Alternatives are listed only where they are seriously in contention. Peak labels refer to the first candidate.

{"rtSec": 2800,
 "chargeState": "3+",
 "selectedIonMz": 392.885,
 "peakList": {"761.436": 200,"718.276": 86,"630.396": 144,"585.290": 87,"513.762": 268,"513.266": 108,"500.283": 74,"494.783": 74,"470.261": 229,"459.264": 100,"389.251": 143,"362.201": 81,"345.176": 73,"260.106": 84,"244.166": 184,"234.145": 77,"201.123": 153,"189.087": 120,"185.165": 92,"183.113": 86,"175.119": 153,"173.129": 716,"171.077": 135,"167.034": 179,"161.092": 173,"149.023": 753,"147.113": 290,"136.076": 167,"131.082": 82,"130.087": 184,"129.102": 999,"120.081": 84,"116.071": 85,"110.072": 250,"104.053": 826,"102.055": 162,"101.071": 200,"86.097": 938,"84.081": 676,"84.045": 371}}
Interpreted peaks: {"y1 +K": 147.11, "y4 +GGK": 389.25, "y6 +LQ": 630.40, "y7 +M": 761.44, "y9++ +GV": 459.26, "y10++ +A": 494.78, "b2 +TS": 189.09, "y1-H2O": 129.10, "y1-NH3": 130.09, "y5-NH3": 500.28, "b2-H2O": 171.08, "a2": 161.09, "imm(Q-NH3)": 84.05, "imm(K-NH3)": 84.08, "imm(L/I)": 86.10, "imm(Q)": 101.07, "imm(M)": 104.05}
Assignment: TSAGVMLQGGKK [0.99]
PTMs: none; Monoisotopic mass: 1175.6332 Da; Intensity explained: 57%; Backbone bonds with an ion: 6 of 11; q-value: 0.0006; From protein: Transient receptor potential cation channel subfamily M member-like 2 (TRPM2, A7T1N0); Observed mass: 1175.633 Da; Residues the ladder does not order: T1-S2, G4-V5, L7-Q8, G9-K11

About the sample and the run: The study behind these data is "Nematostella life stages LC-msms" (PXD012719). The sample was sourced from Nematostella vectensis. The protease used was trypsin. For these measurements the instrument was Q Exactive and fragmentation was done by HCD.